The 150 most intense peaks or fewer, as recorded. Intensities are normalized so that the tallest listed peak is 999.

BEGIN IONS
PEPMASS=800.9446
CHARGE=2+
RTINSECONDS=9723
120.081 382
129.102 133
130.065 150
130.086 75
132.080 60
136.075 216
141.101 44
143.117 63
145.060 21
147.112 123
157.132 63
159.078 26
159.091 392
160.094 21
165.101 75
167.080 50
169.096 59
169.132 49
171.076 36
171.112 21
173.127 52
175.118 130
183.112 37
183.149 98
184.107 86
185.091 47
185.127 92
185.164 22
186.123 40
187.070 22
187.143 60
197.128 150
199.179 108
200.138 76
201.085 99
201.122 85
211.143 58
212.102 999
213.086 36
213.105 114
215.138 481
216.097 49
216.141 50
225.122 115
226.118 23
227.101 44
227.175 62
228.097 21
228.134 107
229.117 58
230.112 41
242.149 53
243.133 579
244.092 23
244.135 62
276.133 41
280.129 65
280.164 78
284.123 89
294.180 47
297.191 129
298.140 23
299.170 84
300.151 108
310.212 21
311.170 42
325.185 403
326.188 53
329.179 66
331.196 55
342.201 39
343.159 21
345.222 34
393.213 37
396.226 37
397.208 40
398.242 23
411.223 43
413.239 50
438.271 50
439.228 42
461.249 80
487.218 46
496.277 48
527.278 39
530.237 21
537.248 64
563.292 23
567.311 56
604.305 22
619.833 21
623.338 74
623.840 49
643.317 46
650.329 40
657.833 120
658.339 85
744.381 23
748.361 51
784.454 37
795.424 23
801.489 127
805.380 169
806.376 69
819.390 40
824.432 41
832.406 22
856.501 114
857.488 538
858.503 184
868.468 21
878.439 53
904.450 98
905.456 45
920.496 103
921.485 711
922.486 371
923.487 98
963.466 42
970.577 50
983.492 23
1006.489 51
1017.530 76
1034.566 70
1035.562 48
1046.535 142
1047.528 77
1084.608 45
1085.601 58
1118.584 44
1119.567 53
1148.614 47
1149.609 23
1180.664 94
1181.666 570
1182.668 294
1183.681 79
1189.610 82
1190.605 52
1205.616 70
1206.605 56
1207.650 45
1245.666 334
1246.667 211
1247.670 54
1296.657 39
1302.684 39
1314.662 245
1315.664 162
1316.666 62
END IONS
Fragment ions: 175.118: y1, 824.432: y6, 921.485: y7, 461.249: y7^2+, 1034.566: y8, 1148.614: y9, 1245.666: y10, 623.338: y10^2+, 243.133: b2, 567.311: b5, 857.488: y7-CH4SO, 904.450: y7-NH3, 1017.530: y8-NH3, 1084.608: y9-CH4SO, 1181.666: y10-CH4SO, 225.122: b2-H2O, 1296.657: b11-NH3, 215.138: a2, 325.185: IPN internal, 438.271: LIPN internal, 120.081: Imm-F, 216.141: a2 13C, 244.135: b2 13C, 326.188: IPN internal 13C, 623.840: y10^2+ 13C, 905.456: y7-NH3 13C, 922.486: y7 13C, 923.487: y7 13C2, 1035.562: y8 13C, 1149.609: y9 13C, 1182.668: y10-CH4SO 13C, 1183.681: y10-CH4SO 13C2, 1246.667: y10 13C, 1247.670: y10 13C2
Interpretation: ELIPNIPFQ[Deamidated]M[Oxidation]LLR (confidence 90%)
Modifications: deamidation on Q9 and oxidation on M10 | Formula: C74H121N17O20S | Precursor error: +3.2 ppm | Share of listed intensity explained: 42% | Backbone bonds with an ion: 7 of 12 | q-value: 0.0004 | Precursor neutral mass: 1599.875 Da | Order not shown by the fragments: E1-L2, F8-L12

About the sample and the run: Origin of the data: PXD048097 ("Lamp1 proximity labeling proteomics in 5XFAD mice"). Species sampled: Mus musculus. Recorded for this sample: treatment: proximity labeling with Lamp1 bait. Digestion protease: trypsin. Spectra were acquired by HCD fragmentation; the instrument was Q Exactive.